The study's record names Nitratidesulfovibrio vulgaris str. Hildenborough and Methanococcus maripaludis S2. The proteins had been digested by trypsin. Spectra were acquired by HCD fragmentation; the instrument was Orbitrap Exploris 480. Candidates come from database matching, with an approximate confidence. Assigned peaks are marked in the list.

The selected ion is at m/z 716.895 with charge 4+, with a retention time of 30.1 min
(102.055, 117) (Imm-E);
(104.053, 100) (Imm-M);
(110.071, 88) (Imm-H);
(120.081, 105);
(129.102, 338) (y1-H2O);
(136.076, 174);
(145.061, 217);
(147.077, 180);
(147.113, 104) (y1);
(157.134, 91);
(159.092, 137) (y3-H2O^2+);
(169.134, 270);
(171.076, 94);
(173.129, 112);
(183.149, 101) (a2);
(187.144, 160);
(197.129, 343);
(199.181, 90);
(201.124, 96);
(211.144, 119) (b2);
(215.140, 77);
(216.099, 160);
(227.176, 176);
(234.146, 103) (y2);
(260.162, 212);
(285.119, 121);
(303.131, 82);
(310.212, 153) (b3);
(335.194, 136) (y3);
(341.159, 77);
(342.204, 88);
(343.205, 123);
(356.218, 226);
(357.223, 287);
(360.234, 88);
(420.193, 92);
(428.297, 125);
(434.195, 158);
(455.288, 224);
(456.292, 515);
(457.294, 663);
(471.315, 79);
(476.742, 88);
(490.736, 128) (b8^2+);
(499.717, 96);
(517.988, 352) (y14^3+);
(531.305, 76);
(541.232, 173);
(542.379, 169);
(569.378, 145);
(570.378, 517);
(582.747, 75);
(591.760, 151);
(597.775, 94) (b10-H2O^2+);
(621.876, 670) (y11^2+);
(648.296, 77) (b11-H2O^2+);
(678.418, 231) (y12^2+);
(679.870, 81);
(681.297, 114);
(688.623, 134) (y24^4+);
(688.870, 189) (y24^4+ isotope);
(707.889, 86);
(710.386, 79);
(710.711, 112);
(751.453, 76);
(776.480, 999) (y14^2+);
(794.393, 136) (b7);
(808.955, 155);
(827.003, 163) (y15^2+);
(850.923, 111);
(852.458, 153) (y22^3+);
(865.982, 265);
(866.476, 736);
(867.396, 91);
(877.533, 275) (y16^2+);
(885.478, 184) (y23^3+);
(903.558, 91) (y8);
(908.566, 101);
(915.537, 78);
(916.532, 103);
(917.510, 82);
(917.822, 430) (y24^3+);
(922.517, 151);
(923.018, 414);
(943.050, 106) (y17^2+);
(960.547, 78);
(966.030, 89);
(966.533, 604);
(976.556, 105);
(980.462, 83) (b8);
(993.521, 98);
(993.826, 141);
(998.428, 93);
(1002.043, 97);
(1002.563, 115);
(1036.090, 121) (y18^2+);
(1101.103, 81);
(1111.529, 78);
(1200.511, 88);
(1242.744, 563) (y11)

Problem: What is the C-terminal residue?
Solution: K, lysine.

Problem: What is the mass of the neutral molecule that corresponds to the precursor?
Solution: 2863.551 Da. Working: subtract the proton mass 1.00728 from the m/z, then multiply by 4.

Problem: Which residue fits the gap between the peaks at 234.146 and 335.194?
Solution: The gap amounts to 101.048; the matching residue is threonine (T) at residue mass 101.048.

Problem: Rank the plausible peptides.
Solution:
#1 IPVSMHEWMTTPVIPNKDKVLITSK (prob. 99%)